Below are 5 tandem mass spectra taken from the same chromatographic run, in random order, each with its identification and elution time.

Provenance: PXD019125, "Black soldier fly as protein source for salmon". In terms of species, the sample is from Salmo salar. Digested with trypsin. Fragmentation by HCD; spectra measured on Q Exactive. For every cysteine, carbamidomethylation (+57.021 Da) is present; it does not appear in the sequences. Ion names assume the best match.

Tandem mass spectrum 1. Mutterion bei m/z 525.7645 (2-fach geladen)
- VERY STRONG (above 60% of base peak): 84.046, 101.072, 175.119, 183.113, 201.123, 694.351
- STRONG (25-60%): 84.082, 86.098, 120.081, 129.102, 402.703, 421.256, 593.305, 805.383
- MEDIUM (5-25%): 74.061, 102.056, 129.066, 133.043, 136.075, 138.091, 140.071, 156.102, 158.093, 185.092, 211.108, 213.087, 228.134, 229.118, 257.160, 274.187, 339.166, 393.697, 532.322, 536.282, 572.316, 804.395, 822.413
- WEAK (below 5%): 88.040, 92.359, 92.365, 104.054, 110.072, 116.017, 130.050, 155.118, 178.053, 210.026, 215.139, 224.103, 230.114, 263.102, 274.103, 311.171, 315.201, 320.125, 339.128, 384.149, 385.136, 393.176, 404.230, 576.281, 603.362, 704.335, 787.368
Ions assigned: 74.061 -> Imm-T, 84.046 -> Imm-E-H2O, 88.040 -> Imm-D, 101.072 -> Imm-Q, 102.056 -> a1, 120.081 -> Imm-F, 158.093 -> y1-NH3, 175.119 -> y1, 201.123 -> a2, 211.108 -> b2-H2O, 228.134 -> VQ internal, 229.118 -> b2, 230.114 -> QT internal, 257.160 -> y2-NH3, 263.102 -> DF internal, 274.103 -> TGD internal, 274.187 -> y2, 320.125 -> GDF internal, 339.166 -> b3-H2O, 402.703 -> y7-H2O++, 404.230 -> y3-NH3, 421.256 -> y3, 536.282 -> y4, 576.281 -> y5-NH3, 593.305 -> y5, 694.351 -> y6, 804.395 -> y7-H2O, 805.383 -> y7-NH3, 822.413 -> y7
Plausible peptides:
  EVQTGDFVR: 0.99
RT: 23.8 min

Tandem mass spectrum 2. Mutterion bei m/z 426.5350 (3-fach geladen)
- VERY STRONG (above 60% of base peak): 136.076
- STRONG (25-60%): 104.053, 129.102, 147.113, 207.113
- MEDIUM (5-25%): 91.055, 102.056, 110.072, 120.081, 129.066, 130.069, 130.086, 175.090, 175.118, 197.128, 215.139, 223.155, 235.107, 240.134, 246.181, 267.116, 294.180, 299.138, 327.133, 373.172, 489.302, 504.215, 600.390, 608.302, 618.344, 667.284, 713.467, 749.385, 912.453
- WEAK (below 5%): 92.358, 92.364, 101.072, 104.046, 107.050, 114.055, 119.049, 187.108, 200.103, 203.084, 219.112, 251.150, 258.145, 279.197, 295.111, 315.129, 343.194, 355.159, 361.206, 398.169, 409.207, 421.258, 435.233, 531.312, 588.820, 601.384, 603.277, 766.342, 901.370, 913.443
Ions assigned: 102.056 -> Imm-E, 104.053 -> Imm-M, 129.102 -> y1-H2O, 130.086 -> y1-NH3, 136.076 -> Imm-Y, 147.113 -> y1, 175.090 -> a2, 203.084 -> b2, 207.113 -> AY-CO internal, 235.107 -> AY internal, 240.134 -> EK-H2O internal, 246.181 -> y2, 258.145 -> EK internal, 267.116 -> YM-CO internal, 295.111 -> YM internal, 299.138 -> YY-CO internal, 327.133 -> YY internal, 343.194 -> y3-H2O, 355.159 -> EKD-H2O internal, 361.206 -> y3, 373.172 -> EKD internal, 398.169 -> AYY internal, 489.302 -> y4, 504.215 -> MEKD internal, 618.344 -> y5, 749.385 -> y6, 912.453 -> y7
Plausible peptides:
  MAYYMEKDVK: 0.99
RT: 20.5 min

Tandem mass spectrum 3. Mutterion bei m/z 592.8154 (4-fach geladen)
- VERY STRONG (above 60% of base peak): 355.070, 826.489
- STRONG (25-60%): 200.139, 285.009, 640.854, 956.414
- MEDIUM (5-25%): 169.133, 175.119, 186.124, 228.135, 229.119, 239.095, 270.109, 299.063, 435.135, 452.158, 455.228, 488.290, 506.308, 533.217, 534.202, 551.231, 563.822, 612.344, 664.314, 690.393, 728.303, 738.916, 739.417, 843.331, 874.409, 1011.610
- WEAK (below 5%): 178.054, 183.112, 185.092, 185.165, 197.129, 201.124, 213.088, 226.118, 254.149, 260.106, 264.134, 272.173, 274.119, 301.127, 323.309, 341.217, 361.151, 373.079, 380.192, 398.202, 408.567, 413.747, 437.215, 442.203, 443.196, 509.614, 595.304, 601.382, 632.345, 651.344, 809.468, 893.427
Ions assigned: 169.133 -> PV-CO internal, 175.119 -> y1, 185.092 -> DP-CO internal, 186.124 -> GK internal, 197.129 -> PV internal, 201.124 -> LD-CO internal, 213.088 -> DP internal, 226.118 -> PQ internal, 229.119 -> LD internal, 254.149 -> PVG internal, 260.106 -> CV internal, 264.134 -> a2, 270.109 -> GPD internal, 274.119 -> b2-H2O, 398.202 -> PDGK internal, 408.567 -> y11+++, 413.747 -> y7++, 435.135 -> b3-NH3, 452.158 -> b3, 488.290 -> y4, 506.308 -> y9++, 533.217 -> b4-H2O, 534.202 -> b4-NH3, 551.231 -> b4, 563.822 -> y10++, 601.382 -> y5, 612.344 -> y11++, 632.345 -> y12-NH3++, 640.854 -> y12++, 664.314 -> b5, 690.393 -> y13++, 738.916 -> y14++, 739.417 -> y14++ 13C, 809.468 -> y7-NH3, 826.489 -> y7, 874.409 -> b7-H2O, 1011.610 -> y9
Plausible peptides:
  QYCVILDPVGPDGKPQLGQKR: 0.99
RT: 32.7 min

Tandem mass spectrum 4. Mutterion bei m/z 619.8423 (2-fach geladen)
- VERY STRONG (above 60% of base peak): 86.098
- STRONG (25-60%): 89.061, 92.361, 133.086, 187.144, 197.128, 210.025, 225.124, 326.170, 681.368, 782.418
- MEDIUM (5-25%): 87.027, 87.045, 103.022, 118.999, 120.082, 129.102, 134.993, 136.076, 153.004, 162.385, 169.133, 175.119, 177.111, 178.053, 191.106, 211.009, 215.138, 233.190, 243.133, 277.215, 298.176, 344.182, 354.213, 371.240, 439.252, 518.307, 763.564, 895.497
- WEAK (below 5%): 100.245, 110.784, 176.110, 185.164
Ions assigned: 86.098 -> Imm-L/I, 120.082 -> Imm-F, 136.076 -> Imm-Y, 169.133 -> PV-CO internal, 175.119 -> y1, 197.128 -> PV internal, 215.138 -> a2, 225.124 -> b2-H2O, 243.133 -> b2, 326.170 -> b3-H2O, 344.182 -> b3, 354.213 -> y3-NH3, 371.240 -> y3, 439.252 -> b4-H2O, 518.307 -> y4, 681.368 -> y5, 782.418 -> y6, 895.497 -> y7
Plausible peptides:
  (+42.01)-SLTLTYFPVR: 0.99
RT: 61.8 min

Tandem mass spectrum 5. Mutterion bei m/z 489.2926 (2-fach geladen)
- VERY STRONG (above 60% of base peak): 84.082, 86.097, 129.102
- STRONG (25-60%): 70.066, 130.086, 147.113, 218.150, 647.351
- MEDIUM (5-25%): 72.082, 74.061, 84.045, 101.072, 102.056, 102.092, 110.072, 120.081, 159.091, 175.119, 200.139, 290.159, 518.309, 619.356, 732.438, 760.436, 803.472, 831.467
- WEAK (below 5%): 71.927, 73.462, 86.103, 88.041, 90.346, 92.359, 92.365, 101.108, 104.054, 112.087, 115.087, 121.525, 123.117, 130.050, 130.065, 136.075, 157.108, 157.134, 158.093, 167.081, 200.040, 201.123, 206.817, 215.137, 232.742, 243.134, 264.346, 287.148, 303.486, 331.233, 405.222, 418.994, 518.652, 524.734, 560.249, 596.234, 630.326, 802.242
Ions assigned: 74.061 -> Imm-T, 84.045 -> Imm-E-H2O, 84.082 -> Imm-K-NH3, 86.097 -> Imm-L/I, 101.108 -> Imm-K, 102.056 -> Imm-E, 112.087 -> Imm-R-NH3, 120.081 -> Imm-F, 129.102 -> y1-H2O, 130.086 -> y1-NH3, 147.113 -> y1, 200.139 -> y2-H2O, 201.123 -> y2-NH3, 215.137 -> TI internal, 218.150 -> y2, 243.134 -> IE internal, 287.148 -> b2-NH3, 331.233 -> y3, 405.222 -> b3, 518.309 -> b4, 619.356 -> a5, 630.326 -> b5-NH3, 647.351 -> b5, 732.438 -> a6, 760.436 -> b6, 803.472 -> y7-H2O, 831.467 -> b7
Plausible peptides:
  RFTIELAK: 0.98
RT: 25.5 min